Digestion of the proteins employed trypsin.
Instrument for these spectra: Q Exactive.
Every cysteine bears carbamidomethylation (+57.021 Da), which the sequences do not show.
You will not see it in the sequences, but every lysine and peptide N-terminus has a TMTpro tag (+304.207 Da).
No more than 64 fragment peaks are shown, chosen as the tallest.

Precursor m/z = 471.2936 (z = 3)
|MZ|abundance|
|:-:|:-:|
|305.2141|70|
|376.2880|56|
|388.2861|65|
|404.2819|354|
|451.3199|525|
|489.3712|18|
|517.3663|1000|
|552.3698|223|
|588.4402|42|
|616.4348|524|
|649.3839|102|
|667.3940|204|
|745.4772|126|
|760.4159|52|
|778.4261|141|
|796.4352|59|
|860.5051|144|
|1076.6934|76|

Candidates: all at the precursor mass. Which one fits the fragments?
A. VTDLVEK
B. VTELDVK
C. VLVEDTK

C, which is VLVEDTK.

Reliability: near certain, 99%
Peak assignments:
y1	451.3199
y2	552.3698
y3	667.3940
y4	796.4352
b1	404.2819
b2	517.3663
b3	616.4348
b4	745.4772
b5	860.5051
y3-H2O	649.3839
y4-H2O	778.4261
a1	376.2880
a2	489.3712
a3	588.4402
cleaved tag	305.2141